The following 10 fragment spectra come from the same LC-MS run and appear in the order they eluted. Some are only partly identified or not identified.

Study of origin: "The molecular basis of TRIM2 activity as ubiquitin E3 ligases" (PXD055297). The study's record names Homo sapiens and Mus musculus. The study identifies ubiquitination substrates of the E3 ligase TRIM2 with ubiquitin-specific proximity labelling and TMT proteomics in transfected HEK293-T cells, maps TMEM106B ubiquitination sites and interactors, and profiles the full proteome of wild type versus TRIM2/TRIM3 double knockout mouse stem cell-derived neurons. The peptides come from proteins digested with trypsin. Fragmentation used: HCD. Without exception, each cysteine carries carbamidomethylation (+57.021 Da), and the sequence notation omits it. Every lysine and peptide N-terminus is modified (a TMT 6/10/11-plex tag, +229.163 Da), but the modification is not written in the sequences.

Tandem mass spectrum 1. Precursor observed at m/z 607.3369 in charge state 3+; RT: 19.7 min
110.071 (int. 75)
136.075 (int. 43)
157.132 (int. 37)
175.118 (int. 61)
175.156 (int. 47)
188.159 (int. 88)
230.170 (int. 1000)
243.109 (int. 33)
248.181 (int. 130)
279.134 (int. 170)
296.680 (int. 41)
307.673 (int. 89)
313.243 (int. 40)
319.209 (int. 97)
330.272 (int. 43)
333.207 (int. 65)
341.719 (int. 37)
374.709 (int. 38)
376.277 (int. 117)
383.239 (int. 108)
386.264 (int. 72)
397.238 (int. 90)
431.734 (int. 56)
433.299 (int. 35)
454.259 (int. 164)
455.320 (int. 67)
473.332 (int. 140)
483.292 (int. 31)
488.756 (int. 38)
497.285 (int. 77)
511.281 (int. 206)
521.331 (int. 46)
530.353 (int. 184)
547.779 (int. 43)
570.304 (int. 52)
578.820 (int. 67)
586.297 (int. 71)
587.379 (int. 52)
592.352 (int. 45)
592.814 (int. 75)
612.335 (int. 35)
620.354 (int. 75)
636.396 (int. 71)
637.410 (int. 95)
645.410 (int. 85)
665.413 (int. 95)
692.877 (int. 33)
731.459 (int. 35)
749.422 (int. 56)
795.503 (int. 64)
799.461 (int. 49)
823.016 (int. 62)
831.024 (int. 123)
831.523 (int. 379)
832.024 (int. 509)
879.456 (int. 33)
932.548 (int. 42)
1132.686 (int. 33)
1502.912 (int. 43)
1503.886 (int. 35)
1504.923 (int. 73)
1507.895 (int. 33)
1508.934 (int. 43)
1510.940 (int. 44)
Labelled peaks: 279.134 y2 | 636.396 y3 | 799.461 y4 | 665.413 b4 | 333.207 b4++ | 397.238 b5++ | 454.259 b6++ | 511.281 b7++ | 592.814 b8++ | 637.410 a4 | 110.071 H immonium | 136.075 Y immonium | 230.170 intact tag
Top candidate: R(+28.03)GGHQNNYKPY
Confidence: fair, 75%
Other candidates: anything else [speculative, 25%]

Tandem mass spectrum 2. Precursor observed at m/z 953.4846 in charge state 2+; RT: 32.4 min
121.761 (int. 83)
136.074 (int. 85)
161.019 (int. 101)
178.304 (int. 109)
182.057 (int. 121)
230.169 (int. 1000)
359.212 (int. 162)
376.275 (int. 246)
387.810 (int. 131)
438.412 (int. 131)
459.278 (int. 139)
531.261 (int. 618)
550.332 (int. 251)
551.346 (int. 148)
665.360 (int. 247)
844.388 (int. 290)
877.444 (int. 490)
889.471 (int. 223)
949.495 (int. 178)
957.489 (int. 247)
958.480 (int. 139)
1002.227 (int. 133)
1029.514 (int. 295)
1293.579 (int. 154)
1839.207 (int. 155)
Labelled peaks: 376.275 y1 | 550.332 y3 | 665.360 y4 | 877.444 y6 | 359.212 b1 | 531.261 b3 | 844.388 b6 | 957.489 b7 | 230.169 intact tag
Top candidate: EGDAQNLAPDDSSK isolated at M+1
Confidence: firm, 99%
Organism: Mus musculus

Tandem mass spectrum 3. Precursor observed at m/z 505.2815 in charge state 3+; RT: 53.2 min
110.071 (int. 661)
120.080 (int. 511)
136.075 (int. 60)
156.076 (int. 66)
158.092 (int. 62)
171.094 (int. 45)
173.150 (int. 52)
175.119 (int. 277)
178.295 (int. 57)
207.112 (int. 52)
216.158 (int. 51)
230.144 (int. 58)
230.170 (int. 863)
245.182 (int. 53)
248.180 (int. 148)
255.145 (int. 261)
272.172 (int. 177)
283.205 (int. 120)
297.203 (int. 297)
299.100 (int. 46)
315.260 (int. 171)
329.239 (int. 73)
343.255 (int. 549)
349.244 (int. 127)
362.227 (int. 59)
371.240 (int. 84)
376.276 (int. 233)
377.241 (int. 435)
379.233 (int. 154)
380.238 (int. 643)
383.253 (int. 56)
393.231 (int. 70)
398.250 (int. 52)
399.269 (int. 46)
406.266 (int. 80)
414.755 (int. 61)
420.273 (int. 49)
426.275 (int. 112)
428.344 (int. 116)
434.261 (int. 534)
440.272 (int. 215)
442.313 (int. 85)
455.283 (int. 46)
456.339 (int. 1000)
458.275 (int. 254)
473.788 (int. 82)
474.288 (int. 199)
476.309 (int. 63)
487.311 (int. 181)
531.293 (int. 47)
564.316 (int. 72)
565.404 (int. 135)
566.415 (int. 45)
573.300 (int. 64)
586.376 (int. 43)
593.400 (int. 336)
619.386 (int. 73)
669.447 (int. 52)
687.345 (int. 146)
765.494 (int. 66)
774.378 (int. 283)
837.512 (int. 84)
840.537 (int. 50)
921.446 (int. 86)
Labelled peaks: 175.119 y1 | 272.172 y2 | 371.240 y3 | 458.275 y4 | 573.300 y5 | 687.345 y6 | 774.378 y7 | 921.446 y8 | 343.255 b1 | 456.339 b2 | 593.400 b3 | 297.203 b3++ | 158.092 y1-NH3 | 255.145 y2-NH3 | 315.260 a1 | 428.344 a2 | 565.404 a3 | 110.071 H immonium | 120.080 F immonium | 230.170 intact tag
Top candidate: LLHFSNDSVPR
Confidence: firm, 99%
Mass error: -1.6 ppm

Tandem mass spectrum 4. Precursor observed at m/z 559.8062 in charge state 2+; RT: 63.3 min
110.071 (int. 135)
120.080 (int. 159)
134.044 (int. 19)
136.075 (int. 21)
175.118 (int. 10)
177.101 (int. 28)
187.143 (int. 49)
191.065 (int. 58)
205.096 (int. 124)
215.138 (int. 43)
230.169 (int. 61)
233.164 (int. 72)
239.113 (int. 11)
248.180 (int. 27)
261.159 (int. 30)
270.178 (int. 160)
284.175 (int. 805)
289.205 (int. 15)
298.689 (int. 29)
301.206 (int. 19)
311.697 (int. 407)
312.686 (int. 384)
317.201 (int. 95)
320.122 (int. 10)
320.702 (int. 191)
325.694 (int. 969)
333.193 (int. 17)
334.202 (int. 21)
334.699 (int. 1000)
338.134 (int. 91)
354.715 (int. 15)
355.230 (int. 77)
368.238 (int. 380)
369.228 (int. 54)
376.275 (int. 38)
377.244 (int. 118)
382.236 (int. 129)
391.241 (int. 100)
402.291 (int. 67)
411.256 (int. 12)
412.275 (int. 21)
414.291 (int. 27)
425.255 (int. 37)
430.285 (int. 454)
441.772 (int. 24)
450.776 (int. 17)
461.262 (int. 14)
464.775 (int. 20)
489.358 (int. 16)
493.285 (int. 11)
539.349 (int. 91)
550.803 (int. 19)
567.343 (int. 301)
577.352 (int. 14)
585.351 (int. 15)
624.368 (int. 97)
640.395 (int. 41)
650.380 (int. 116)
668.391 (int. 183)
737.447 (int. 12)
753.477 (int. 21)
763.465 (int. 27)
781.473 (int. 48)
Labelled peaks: 134.044 y1 | 191.065 y2 | 338.134 y3 | 317.201 b1 | 430.285 b2 | 567.343 b3 | 668.391 b4 | 334.699 b4++ | 781.473 b5 | 391.241 b5++ | 464.775 b6++ | 493.285 b7++ | 320.122 y3-H2O | 412.275 b2-H2O | 650.380 b4-H2O | 325.694 b4-H2O++ | 763.465 b5-H2O | 382.236 b5-H2O++ | 289.205 a1 | 402.291 a2 | 539.349 a3 | 640.395 a4 | 753.477 a5 | 550.803 precursor-H2O++ | 177.101 internal FG-CO | 187.143 internal TL-CO | 205.096 internal FG | 215.138 internal TL | 233.164 internal LF-CO | 239.113 internal HT | 261.159 internal LF | 110.071 H immonium | 120.080 F immonium | 230.169 intact tag
Top candidate: SLHTLFGD
Confidence: firm, 99%
Mass error: +0.7 ppm

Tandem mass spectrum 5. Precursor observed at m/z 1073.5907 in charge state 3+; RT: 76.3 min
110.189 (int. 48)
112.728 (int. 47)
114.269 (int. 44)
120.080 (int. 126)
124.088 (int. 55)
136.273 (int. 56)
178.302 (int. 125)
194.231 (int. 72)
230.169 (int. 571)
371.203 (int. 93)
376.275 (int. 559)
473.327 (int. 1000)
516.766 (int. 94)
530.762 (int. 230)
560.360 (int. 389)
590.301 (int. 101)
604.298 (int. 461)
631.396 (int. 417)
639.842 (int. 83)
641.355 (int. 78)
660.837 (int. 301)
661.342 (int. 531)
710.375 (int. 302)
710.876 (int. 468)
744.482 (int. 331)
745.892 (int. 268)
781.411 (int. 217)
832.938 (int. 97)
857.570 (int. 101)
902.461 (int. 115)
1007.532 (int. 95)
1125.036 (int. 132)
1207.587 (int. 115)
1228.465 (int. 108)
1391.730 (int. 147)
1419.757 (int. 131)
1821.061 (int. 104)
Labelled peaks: 376.275 y1 | 473.327 y2 | 560.360 y3 | 631.396 y4 | 744.482 y5 | 857.570 y6 | 530.762 b8++ | 1207.587 b9 | 604.298 b9++ | 660.837 b10++ | 710.375 b11++ | 745.892 b12++ | 781.411 b13++ | 902.461 b16-NH3++ | 120.080 F immonium | 230.169 intact tag | 661.342 b10++ 13C | 710.876 b11++ 13C
Top candidate: RGEESSGQFLVAATGTAAGGGGGLILASPK isolated at M+1
Confidence: good, 90%
Organism: Mus musculus

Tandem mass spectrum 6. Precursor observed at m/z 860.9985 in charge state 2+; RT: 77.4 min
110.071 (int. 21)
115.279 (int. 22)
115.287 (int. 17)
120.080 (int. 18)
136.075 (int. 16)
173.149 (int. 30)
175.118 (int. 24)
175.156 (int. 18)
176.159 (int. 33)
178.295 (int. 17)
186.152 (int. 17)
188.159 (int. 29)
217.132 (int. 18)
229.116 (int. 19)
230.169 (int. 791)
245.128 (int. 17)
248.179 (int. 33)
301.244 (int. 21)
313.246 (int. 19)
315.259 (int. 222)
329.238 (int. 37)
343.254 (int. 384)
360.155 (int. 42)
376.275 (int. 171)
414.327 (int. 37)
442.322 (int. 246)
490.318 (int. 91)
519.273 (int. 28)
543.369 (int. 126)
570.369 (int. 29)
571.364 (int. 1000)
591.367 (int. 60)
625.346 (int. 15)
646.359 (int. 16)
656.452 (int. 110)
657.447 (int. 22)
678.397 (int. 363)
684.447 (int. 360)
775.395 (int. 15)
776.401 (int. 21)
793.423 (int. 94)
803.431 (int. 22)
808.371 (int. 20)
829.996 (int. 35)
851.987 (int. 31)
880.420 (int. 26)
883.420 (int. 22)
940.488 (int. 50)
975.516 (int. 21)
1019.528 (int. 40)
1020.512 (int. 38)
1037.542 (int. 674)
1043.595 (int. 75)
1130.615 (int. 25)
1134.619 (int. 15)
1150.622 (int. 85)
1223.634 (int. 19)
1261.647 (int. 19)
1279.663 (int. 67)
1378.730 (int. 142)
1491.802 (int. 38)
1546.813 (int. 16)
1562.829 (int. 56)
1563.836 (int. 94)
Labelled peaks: 376.275 y1 | 490.318 y2 | 591.367 y3 | 678.397 y4 | 793.423 y5 | 940.488 y6 | 1037.542 y7 | 519.273 y7++ | 1150.622 y8 | 1279.663 y9 | 1378.730 y10 | 343.254 b1 | 442.322 b2 | 571.364 b3 | 684.447 b4 | 1043.595 b7 | 776.401 y5-NH3 | 1019.528 y7-H2O | 1020.512 y7-NH3 | 315.259 a1 | 414.327 a2 | 543.369 a3 | 656.452 a4 | 851.987 precursor-H2O++ | 217.132 internal PF-CO | 229.116 internal VE | 245.128 internal PF | 360.155 internal PFN(+0.98) | 120.080 F immonium | 230.169 intact tag
Top candidate: IVEIPFN(+0.98)STNK
Confidence: firm, 99%
Mass error: +0.7 ppm

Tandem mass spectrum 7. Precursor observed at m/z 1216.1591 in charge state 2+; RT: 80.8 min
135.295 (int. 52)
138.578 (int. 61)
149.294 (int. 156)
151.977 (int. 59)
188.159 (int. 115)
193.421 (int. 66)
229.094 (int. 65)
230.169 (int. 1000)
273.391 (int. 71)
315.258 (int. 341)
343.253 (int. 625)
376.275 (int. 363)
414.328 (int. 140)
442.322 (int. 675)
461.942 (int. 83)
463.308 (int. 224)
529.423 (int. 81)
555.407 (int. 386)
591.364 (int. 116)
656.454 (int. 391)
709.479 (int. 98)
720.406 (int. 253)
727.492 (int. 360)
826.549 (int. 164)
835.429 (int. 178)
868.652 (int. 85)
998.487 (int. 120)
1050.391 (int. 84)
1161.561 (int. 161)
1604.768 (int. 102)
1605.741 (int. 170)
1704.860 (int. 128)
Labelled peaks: 376.275 y1 | 463.308 y2 | 591.364 y3 | 720.406 y4 | 835.429 y5 | 998.487 y6 | 1161.561 y7 | 1604.768 y12 | 343.253 b1 | 442.322 b2 | 555.407 b3 | 656.454 b4 | 727.492 b5 | 826.549 b6 | 709.479 b5-H2O | 315.258 a1 | 414.328 a2 | 230.169 intact tag
Top candidate: IVLTAVGGESIYYDEQSK isolated at M+1
Confidence: firm, 99%

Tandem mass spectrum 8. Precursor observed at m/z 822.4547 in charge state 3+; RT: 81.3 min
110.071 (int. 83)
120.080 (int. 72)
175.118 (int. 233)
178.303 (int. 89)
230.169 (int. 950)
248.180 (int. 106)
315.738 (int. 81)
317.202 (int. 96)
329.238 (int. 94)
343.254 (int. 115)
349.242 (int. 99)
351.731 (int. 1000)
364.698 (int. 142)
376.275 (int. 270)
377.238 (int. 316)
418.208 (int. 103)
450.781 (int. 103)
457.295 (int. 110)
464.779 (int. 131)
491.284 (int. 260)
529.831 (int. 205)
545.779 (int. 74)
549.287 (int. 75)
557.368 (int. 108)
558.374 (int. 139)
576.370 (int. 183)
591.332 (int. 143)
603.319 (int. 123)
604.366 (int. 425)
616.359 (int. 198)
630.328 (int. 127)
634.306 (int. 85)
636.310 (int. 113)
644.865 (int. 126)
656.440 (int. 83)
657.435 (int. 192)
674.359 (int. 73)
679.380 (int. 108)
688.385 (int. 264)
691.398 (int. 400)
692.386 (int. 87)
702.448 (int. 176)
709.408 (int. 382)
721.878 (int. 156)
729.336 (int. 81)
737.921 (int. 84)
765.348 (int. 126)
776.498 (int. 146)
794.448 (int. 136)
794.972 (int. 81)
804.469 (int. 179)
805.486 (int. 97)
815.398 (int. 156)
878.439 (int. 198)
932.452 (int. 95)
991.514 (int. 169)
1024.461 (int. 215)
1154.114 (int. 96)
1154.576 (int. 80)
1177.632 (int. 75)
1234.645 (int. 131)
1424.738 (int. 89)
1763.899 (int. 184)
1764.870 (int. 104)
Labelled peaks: 175.118 y1 | 549.287 y4 | 636.310 y5 | 765.348 y6 | 878.439 y7 | 991.514 y8 | 1177.632 y10 | 1234.645 y11 | 1424.738 y12 | 1763.899 y15 | 702.448 b2 | 351.731 b2++ | 464.779 b4++ | 616.359 b6++ | 644.865 b7++ | 688.385 b8++ | 737.921 b9++ | 794.448 b10++ | 418.208 y3-NH3 | 679.380 b8-H2O++ | 230.169 intact tag
Top candidate: KDPELW(+3.99)GSVLLESNPYR
Confidence: good, 90%
Mass error: +2.2 ppm

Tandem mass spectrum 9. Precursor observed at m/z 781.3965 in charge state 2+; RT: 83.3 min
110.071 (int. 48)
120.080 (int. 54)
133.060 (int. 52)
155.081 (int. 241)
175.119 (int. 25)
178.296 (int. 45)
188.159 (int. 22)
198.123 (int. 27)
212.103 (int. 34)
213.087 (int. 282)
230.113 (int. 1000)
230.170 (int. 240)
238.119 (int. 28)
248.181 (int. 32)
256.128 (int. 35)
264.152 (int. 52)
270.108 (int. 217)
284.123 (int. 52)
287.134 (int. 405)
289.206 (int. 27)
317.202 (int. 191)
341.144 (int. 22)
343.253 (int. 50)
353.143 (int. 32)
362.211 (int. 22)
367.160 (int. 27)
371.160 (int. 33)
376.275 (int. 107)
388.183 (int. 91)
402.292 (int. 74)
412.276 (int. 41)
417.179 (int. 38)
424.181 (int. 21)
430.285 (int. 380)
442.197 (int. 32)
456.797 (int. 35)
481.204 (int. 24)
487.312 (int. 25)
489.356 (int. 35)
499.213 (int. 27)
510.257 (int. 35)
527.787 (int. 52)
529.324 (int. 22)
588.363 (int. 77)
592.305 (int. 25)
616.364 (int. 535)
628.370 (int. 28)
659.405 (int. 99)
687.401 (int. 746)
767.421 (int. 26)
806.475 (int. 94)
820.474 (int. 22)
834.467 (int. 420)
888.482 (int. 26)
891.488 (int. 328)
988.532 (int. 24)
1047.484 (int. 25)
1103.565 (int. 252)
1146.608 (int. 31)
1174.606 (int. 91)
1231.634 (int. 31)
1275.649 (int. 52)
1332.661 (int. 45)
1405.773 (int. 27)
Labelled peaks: 133.060 y1 | 230.113 y2 | 287.134 y3 | 388.183 y4 | 317.202 b1 | 430.285 b2 | 616.364 b3 | 687.401 b4 | 834.467 b5 | 891.488 b6 | 1103.565 b8 | 1174.606 b9 | 1275.649 b10 | 212.103 y2-H2O | 213.087 y2-NH3 | 270.108 y3-NH3 | 442.197 y5-NH3 | 412.276 b2-H2O | 289.206 a1 | 402.292 a2 | 588.363 a3 | 659.405 a4 | 806.475 a5 | 1146.608 a9 | 155.081 internal GP | 238.119 internal TGP-H2O | 256.128 internal TGP | 284.123 internal PDA | 341.144 internal GPDA | 417.179 internal FGPD | 120.080 F immonium | 230.170 intact tag
Top candidate: SIWAFGPDATGPN
Confidence: firm, 99%
Mass error: +0.6 ppm

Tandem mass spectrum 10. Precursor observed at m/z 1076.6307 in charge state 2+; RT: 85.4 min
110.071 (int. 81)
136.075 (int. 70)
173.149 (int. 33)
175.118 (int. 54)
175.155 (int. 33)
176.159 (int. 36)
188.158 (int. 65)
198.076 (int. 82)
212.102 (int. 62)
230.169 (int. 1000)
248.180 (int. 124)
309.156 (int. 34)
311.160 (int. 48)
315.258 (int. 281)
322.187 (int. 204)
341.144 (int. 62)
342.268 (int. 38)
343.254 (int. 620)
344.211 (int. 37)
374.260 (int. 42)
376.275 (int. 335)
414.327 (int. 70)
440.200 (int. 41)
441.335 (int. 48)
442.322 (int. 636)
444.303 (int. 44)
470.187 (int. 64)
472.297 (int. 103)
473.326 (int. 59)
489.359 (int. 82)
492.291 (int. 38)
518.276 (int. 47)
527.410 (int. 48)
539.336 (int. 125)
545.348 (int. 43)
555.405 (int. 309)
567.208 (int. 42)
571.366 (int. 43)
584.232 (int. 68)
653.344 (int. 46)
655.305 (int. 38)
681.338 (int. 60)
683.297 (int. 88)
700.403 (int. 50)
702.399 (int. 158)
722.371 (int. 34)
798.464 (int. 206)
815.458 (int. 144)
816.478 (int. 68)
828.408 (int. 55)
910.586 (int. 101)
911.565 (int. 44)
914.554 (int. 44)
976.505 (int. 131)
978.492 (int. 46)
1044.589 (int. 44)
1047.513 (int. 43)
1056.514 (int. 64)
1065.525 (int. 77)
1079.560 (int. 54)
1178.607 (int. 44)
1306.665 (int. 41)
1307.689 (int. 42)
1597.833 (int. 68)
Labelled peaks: 376.275 y1 | 539.336 y2 | 702.399 y3 | 914.554 y5 | 343.254 b1 | 442.322 b2 | 555.405 b3 | 798.464 y4-NH3 | 315.258 a1 | 414.327 a2 | 527.410 a3 | 212.102 internal PN | 341.144 internal PNE | 470.187 internal PNEE | 584.232 internal PNEEN | 683.297 internal PNEENV | 136.075 Y immonium | 230.169 intact tag
Top candidate: IVIPNEENVVIYYK isolated at M+1
Confidence: firm, 98%